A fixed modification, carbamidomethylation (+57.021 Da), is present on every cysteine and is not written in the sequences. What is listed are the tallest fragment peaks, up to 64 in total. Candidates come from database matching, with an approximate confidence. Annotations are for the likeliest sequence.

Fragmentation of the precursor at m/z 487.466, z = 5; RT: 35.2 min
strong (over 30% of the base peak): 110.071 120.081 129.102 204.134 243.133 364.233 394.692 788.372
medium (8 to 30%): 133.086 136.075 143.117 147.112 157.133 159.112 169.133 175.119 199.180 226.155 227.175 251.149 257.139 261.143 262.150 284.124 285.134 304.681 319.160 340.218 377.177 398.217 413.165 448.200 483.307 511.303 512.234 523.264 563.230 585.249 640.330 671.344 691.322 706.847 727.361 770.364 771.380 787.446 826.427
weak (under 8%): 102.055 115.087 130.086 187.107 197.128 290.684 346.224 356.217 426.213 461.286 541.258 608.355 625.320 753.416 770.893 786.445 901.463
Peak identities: 147.112 = y1; 204.134 = y2; 319.160 = y3; 448.200 = y4; 563.230 = y5; 691.322 = y6; 788.372 = y7; 394.692 = y7(2+); 901.463 = y8; 706.847 = y13(2+); 770.893 = y14(2+); 227.175 = b2; 364.233 = b3; 511.303 = b4; 608.355 = b5; 304.681 = b5(2+); 129.102 = y1-H2O; 130.086 = y1-NH3; 187.107 = y2-NH3; 770.364 = y7-H2O; 346.224 = b3-H2O; 199.180 = a2; 483.307 = a4; 169.133 = internal PV-CO; 197.128 = internal PV; 226.155 = internal KP; 251.149 = internal IH; 257.139 = internal HF-CO; 284.124 = internal PGE; 285.134 = internal HF; 398.217 = internal IHF; 413.165 = internal PGEE; 512.234 = internal PGEEV; 585.249 = internal PKDEN[+0.9840]; 625.320 = internal PGEEVI; 102.055 = E immonium; 110.071 = H immonium; 120.081 = F immonium
Peptide matches:
1. LIHFPVSVKPGEEVIPKDEN[+0.9840]GK (0.99)
Modified residues: deamidation on N20; Chemical formula: C111H177N27O34; Explained intensity: 72%

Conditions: Source organism: Homo sapiens. The sample: run type: fraction series; strain: MHCC97H; material: cells; health: hepatocellular carcinoma; method: Q Exactive, data-dependent LC-MS/MS. These are HCD spectra.